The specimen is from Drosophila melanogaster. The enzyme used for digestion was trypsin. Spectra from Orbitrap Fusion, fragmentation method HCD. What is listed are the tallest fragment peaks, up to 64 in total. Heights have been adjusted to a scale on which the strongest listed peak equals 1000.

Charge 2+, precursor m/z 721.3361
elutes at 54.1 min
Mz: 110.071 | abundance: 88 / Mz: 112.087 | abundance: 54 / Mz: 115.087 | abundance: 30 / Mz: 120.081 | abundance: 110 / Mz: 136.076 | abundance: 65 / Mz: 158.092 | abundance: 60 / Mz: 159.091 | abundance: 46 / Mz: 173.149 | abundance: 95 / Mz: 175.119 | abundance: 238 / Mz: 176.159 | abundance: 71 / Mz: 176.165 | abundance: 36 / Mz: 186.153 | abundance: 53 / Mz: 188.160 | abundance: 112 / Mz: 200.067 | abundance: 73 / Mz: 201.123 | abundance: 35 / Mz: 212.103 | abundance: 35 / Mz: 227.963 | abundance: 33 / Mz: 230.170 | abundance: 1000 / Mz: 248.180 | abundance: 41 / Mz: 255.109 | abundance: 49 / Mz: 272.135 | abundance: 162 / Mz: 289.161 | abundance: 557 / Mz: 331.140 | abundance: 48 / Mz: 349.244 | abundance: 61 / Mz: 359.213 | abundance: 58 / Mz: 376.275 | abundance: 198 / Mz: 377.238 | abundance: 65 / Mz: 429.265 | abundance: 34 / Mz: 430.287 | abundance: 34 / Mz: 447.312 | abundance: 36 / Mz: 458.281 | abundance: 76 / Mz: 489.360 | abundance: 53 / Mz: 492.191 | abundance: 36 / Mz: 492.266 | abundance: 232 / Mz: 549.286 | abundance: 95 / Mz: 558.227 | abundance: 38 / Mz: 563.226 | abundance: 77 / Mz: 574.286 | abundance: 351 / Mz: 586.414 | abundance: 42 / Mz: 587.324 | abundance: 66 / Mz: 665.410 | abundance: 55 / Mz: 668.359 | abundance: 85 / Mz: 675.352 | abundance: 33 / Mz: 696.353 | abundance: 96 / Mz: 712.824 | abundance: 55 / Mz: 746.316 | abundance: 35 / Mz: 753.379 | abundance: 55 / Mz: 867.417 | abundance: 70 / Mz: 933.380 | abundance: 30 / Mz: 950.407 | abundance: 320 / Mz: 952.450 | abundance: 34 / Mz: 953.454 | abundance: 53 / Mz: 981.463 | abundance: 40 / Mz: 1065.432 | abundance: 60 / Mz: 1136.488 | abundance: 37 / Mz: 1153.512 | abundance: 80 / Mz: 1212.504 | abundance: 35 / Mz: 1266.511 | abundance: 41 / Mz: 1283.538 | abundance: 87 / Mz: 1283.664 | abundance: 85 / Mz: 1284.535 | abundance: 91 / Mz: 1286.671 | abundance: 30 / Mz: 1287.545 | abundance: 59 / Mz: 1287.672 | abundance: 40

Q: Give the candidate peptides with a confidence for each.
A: (+229.16)-FDGFGNNGDNR
Match confidence: high
Also possible: none in contention

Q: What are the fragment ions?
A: 175.119 y1, 289.161 y2, 746.316 y7, 950.407 y9, 1065.432 y10, 377.238 b1, 492.266 b2, 549.286 b3, 696.353 b4, 753.379 b5, 867.417 b6, 981.463 b7, 1153.512 b9, 158.092 y1-NH3, 272.135 y2-NH3, 558.227 y5-NH3, 933.380 y9-NH3, 1136.488 b9-NH3, 349.244 a1, 668.359 a4, 712.824 parent-NH3++, 112.087 imm. R-NH3, 120.081 imm. F, 230.170 intact tag

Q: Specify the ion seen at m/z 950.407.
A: Identity of m/z 950.407: y9 - the last 9 residues (GFGNNGDNR), charge 1+.

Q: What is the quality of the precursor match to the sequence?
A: The theoretical m/z is 721.3365, which gives an error of -0.6 ppm.

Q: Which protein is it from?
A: Eukaryotic initiation factor 4B (eIF4B, Q7PLL3), residues 170 to 180.